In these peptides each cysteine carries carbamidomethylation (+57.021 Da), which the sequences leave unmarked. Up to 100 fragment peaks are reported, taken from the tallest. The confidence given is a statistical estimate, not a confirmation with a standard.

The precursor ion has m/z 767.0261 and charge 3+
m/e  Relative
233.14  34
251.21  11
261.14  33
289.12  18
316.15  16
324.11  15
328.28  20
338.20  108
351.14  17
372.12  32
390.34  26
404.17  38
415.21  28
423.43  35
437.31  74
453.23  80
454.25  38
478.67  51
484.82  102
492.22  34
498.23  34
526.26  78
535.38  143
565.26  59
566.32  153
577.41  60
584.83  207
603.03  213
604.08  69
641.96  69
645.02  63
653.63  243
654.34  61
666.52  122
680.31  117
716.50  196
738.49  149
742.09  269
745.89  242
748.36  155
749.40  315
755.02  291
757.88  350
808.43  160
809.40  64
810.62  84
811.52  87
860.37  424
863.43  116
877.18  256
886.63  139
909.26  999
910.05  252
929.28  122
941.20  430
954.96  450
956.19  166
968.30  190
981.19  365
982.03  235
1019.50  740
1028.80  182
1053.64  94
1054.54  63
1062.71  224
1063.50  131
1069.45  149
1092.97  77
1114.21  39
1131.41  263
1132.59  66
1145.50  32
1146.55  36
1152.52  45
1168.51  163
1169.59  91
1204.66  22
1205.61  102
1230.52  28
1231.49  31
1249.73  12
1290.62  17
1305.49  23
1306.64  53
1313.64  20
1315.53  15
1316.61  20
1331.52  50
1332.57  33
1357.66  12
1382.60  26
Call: no confident match
Neutral mass: 2298.056 Da

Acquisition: The sample analysed here came from Homo sapiens. SILAC-labelled 293T cells transfected with tagged constructs; streptavidin affinity purification; pooled samples on SDS-PAGE, in-gel trypsin digestion; nanoLC C18 reversed phase, Orbitrap Velos Pro, data-dependent Top20 CID. The sample: strain: 293T; material: cell lysate; extract: streptavidin affinity purification. Enzymatic digestion was performed using trypsin. The spectra were recorded on LTQ Orbitrap Velos. Expect fragment mass errors of up to 0.5 m/z.